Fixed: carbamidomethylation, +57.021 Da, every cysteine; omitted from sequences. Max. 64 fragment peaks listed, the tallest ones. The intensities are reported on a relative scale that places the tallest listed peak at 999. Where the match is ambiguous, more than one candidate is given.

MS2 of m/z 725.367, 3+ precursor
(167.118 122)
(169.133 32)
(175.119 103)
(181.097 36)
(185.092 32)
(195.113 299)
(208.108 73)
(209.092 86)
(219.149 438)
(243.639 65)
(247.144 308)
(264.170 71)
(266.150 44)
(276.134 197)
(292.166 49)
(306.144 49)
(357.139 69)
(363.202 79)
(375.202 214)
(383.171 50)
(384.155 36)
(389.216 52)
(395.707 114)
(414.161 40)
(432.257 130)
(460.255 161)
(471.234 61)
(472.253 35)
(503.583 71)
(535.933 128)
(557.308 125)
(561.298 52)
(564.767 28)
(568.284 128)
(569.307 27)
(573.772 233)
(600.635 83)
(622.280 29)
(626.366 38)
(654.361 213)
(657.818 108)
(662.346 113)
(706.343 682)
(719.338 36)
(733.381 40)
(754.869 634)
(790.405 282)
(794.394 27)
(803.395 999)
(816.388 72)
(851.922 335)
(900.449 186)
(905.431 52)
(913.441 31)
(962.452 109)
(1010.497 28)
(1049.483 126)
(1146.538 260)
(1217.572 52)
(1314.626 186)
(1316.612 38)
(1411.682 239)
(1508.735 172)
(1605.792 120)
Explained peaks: int. PP-CO (167.118); y1 (175.119); int. PS (185.092); int. PP (195.113); a2 (219.149); b2 (247.144); int. PPA (266.150); int. FQ (276.134); int. PPP (292.166); int. PSGD (357.139); int. PPPA (363.202); b3 (375.202); int. PPPP (389.216); y7++ (395.707); int. PSGDG (414.161); y3 (432.257); int. PPPPA (460.255); b4 (472.253); int. PPPPPA (557.308); y4 (561.298); y11-H2O++ (564.767); b5 (569.307); y11++ (573.772); y18+++ (600.635); y13++ (657.818); y5 (662.346); y14++ (706.343); y6 (733.381); y15++ (754.869); y7 (790.405); y16-H2O++ (794.394); y16++ (803.395); y17++ (851.922); y18++ (900.449); y8 (905.431); y9 (962.452); y10 (1049.483); y11 (1146.538); y12 (1217.572); y13 (1314.626); y14 (1411.682); y15 (1508.735); y16 (1605.792)
Match: VFQPPPPPPAPSGDGATEKER
How sure: very strong, 99%
PTMs: none
Elemental formula: C97H148N26O31
Calculated monoisotopic mass: 2173.0804 Da
Intensity explained: 85%
Protein: Neurabin-2 (Ppp1r9b, Q6R891)
Taxon: Mus musculus
Order not fixed by the main ion series: V1-F2, K19-E20

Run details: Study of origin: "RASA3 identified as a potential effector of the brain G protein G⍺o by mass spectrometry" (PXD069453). In terms of species, the sample is from Mus musculus. Peptides were produced with trypsin as the protease. Fragmentation by HCD; spectra measured on Q Exactive Plus.